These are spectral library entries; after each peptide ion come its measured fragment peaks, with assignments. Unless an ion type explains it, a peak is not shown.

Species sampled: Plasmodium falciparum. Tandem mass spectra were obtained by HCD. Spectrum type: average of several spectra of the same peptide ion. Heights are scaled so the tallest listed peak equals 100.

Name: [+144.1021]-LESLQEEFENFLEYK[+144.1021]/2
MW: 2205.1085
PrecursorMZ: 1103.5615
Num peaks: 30
136.08 24 imm. Y
145.11 29 intact tag
173.13 8 SL-28 internal
201.12 6 SL internal
230.20 10 a1
233.16 6 FL-28 internal
243.13 9 LE internal
258.19 18 b1
259.11 4 EF-18 internal
261.16 5 FL internal
277.12 8 EF internal
291.21 72 y1
359.24 7 a2
387.24 26 b2
446.27 7 a3
454.28 100 y2
456.26 46 b3-18
474.27 58 b3
559.36 21 a4
565.31 20 y3-18
566.30 10 y3-18 isotope
569.34 54 b4-18
583.32 43 y3
587.35 22 b4
696.41 33 y4
715.41 42 b5
843.47 18 y5
844.46 34 b6
957.52 19 y6
973.50 26 b7
Chance of being right: 0.99

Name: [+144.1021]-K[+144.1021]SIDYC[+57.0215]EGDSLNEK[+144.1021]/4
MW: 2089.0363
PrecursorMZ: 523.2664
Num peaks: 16
133.04 17 imm. C(cam)
136.08 55 imm. Y
145.11 13 intact tag
291.21 94 y1
366.73 100 b4^2
402.25 22 y2-18
420.26 28 y2
448.26 36 b5^2
517.28 35 y3-17
528.28 24 b6^2
534.30 67 y3
592.80 31 b7^2
621.31 18 b8^2
678.82 37 b9^2
732.45 43 b4
895.51 21 b5
Chance of being right: 0.99

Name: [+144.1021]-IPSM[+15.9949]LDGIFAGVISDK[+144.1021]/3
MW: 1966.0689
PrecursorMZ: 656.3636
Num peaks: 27
129.10 12 GV-28 internal
145.11 18 intact tag
157.10 6 GV internal
173.05 5 DG internal
173.13 7 IS-28 internal
191.12 6 FA-28 internal
201.12 7 IS internal
219.11 9 FA internal
228.13 6 AGV internal
229.12 4 LD internal
230.20 5 a1
258.19 8 b1
276.13 12 FAG internal
291.21 100 y1
332.13 4 PSM[+15.9949] internal
406.24 13 y2
493.27 52 y3
589.31 14 b4
606.35 37 y4
762.45 21 y6
810.45 7 b7-64
817.42 11 b6
833.48 10 y7
874.44 34 b7
959.53 7 a8
980.55 5 y8
987.53 18 b8
Chance of being right: 0.99

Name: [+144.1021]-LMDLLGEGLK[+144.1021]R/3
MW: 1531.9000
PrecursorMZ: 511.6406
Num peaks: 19
145.11 30 intact tag
175.12 8 y1
309.22 16 y4^2
360.16 8 MDL internal
402.25 20 y6^2
458.79 24 y7^2
504.26 100 b3
505.97 7 parent-17^3
515.33 79 y8^2
572.84 30 y9^2
600.40 6 y4-17
617.35 34 b4
617.42 28 y4
638.36 66 y10^2
730.43 7 b5
746.47 7 y5
786.46 7 y6-17
803.49 55 y6
916.57 15 y7
Chance of being right: 0.99